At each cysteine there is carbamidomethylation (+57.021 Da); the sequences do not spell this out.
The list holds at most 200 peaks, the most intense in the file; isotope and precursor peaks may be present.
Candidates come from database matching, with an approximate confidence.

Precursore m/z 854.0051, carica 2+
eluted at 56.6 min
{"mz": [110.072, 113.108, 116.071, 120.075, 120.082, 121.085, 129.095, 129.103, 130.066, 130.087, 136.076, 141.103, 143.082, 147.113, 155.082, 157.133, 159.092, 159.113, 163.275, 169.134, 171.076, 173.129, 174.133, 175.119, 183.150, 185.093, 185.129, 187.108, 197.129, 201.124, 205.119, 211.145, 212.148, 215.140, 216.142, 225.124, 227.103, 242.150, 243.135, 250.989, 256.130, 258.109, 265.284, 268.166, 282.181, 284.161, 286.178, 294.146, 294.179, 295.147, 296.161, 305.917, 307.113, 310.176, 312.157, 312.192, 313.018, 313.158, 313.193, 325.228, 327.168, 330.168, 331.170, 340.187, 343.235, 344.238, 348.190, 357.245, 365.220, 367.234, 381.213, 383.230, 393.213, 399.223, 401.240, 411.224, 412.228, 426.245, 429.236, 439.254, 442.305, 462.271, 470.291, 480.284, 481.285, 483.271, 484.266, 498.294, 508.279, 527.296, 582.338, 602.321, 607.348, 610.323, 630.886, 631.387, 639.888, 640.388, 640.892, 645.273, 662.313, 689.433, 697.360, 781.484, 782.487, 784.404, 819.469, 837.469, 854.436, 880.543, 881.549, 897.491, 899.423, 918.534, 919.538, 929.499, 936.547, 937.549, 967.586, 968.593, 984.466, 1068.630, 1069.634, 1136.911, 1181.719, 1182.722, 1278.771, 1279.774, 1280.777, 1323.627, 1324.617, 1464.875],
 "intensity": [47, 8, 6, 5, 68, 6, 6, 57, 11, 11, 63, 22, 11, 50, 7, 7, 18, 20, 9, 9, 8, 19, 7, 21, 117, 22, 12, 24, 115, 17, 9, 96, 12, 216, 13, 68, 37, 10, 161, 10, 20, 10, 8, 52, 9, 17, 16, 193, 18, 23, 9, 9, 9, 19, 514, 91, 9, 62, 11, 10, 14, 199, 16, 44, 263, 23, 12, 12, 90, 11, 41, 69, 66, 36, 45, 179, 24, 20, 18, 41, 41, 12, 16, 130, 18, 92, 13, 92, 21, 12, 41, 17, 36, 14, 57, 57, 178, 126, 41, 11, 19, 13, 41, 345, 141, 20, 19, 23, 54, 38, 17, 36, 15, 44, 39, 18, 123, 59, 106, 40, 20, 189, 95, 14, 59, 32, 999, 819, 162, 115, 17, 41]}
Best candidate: EISVPLTSVPELVPVK - 99%
Formula: C79H135N17O24 | Calculated monoisotopic mass: 1705.9866 Da | Backbone bonds with an ion: 10 of 15 | Taxon: Homo sapiens | Neutral mass: 1705.996 Da
Identified fragments: 129.103 is y1-H2O; 130.087 is y1-NH3; 147.113 is y1; 159.113 is internal SV-CO; 169.134 is internal VP-CO; 173.129 is internal IS-CO; 183.150 is internal PL-CO; 187.108 is internal SV; 197.129 is internal VP; 201.124 is internal IS; 211.145 is internal PL; 212.148 is internal PL isotope; 215.140 is a2; 216.142 is a2 isotope; 225.124 is b2-H2O; 227.103 is internal PE; 243.135 is b2; 284.161 is internal SVP; 312.157 is b3-H2O; 312.192 is internal PLT; 313.158 is b3-H2O isotope; 313.193 is internal PLT isotope; 330.168 is b3; 331.170 is b3 isotope; 340.187 is internal PEL; 343.235 is y3; 344.238 is y3 isotope; 399.223 is internal PLTS; 401.240 is a4; 411.224 is b4-H2O; 412.228 is b4-H2O isotope; 429.236 is b4; 439.254 is internal VPEL; 442.305 is y4; 498.294 is internal PLTSV; 508.279 is b5-H2O; 630.886 is y12-H2O++; 631.387 is y12-H2O++ isotope; 639.888 is y12++; 640.388 is y12++ isotope; 640.892 is y12++ 2nd isotope; 781.484 is y7; 782.487 is y7 isotope; 967.586 is y9; 968.593 is y9 isotope; 1068.630 is y10; 1069.634 is y10 isotope; 1181.719 is y11; 1182.722 is y11 isotope; 1278.771 is y12; 1279.774 is y12 isotope; 1280.777 is y12 2nd isotope; 1464.875 is y14

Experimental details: The sample derives from Homo sapiens. The technique used to fragment the peptides was HCD.